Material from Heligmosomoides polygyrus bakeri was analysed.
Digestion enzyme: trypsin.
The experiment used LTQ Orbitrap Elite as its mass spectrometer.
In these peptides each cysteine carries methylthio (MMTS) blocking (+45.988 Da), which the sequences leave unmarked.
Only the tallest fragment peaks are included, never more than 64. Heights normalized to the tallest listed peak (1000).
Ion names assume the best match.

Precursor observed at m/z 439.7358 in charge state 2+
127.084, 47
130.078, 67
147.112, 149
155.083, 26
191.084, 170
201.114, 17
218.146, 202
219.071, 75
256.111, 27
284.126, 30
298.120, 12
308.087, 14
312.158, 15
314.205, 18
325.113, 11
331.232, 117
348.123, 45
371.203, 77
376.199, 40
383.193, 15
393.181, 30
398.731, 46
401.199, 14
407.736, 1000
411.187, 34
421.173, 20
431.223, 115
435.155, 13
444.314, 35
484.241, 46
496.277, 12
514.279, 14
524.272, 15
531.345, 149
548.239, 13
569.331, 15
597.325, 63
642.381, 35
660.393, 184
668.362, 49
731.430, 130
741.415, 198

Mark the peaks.
y1 147.11
a2 191.08
y2 218.15
b3-CH4SO 284.13
y3-NH3 314.21
y3 331.23
b3 348.12
int(AESL) 401.20
prec-CH4SO++ 407.74
prec-NH3++ 431.22
b4 435.16
y4 444.31
b5-CH4SO 484.24
y5 531.35
b5 548.24
b6-CH4SO 597.33
y6-H2O 642.38
y6 660.39
b7-CH4SO 668.36
y7 731.43

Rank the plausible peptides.
M[+15.9949]AESLLAK - 0.99

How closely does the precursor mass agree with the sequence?
The m/z should be 439.7362 in theory, so the error is -1.0 ppm.

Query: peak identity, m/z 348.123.
m/z 348.123 is identified as b3, representing the first 3 residues (MAE), charge 1+.